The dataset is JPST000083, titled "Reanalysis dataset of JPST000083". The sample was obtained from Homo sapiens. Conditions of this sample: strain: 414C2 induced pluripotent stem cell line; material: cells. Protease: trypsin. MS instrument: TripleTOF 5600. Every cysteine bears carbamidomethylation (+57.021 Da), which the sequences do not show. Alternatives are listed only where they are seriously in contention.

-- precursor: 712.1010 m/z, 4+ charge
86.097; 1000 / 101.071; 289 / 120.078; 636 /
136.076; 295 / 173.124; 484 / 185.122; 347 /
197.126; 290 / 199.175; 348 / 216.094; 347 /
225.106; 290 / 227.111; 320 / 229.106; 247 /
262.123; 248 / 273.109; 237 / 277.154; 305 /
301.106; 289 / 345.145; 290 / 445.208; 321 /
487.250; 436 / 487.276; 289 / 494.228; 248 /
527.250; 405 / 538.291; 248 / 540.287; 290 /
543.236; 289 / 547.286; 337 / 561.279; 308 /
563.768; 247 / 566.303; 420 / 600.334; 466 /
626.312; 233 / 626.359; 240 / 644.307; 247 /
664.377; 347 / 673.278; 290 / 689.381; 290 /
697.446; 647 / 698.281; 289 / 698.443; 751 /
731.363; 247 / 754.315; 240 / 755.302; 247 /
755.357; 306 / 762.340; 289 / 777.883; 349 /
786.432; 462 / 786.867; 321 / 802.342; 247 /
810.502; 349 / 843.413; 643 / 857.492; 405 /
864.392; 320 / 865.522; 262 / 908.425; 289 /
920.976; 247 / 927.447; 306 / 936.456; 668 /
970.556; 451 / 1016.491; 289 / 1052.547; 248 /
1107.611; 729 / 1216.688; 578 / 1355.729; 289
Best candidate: SINTEVVACSVDSQFTHLAWINTPR
Posterior probability: 90%
Modified residues: only the fixed ones; Elemental formula: C124H193N35O40S; Monoisotopic mass: 2844.3865 Da; Mass error: -4.1 ppm; Matched intensity: 25%; Cleavages seen: 6 of 24; Protein match: Peroxiredoxin-4 (PRDX4, Q13162); Measured neutral mass: 2844.375 Da
Fragment assignments:
86.097; 1000 (L/I immonium) / 101.071; 289 (Q immonium) / 120.078; 636 (F immonium) /
136.076; 295 (n/a) / 173.124; 484 (n/a) / 185.122; 347 (n/a) /
197.126; 290 (n/a) / 199.175; 348 (n/a) / 216.094; 347 (n/a) /
225.106; 290 (n/a) / 227.111; 320 (n/a) / 229.106; 247 (n/a) /
262.123; 248 (n/a) / 273.109; 237 (n/a) / 277.154; 305 (n/a) /
301.106; 289 (n/a) / 345.145; 290 (int NTE) / 445.208; 321 (n/a) /
487.250; 436 (n/a) / 487.276; 289 (n/a) / 494.228; 248 (n/a) /
527.250; 405 (b5-H2O) / 538.291; 248 (n/a) / 540.287; 290 (n/a) /
543.236; 289 (n/a) / 547.286; 337 (n/a) / 561.279; 308 (n/a) /
563.768; 247 (n/a) / 566.303; 420 (n/a) / 600.334; 466 (n/a) /
626.312; 233 (b6-H2O) / 626.359; 240 (n/a) / 644.307; 247 (n/a) /
664.377; 347 (n/a) / 673.278; 290 (n/a) / 689.381; 290 (n/a) /
697.446; 647 (n/a) / 698.281; 289 (n/a) / 698.443; 751 (n/a) /
731.363; 247 (n/a) / 754.315; 240 (n/a) / 755.302; 247 (n/a) /
755.357; 306 (n/a) / 762.340; 289 (n/a) / 777.883; 349 (n/a) /
786.432; 462 (y6) / 786.867; 321 (n/a) / 802.342; 247 (n/a) /
810.502; 349 (n/a) / 843.413; 643 (y14++) / 857.492; 405 (n/a) /
864.392; 320 (n/a) / 865.522; 262 (n/a) / 908.425; 289 (n/a) /
920.976; 247 (n/a) / 927.447; 306 (n/a) / 936.456; 668 (n/a) /
970.556; 451 (y8) / 1016.491; 289 (y17++) / 1052.547; 248 (n/a) /
1107.611; 729 (y9) / 1216.688; 578 (n/a) / 1355.729; 289 (y11)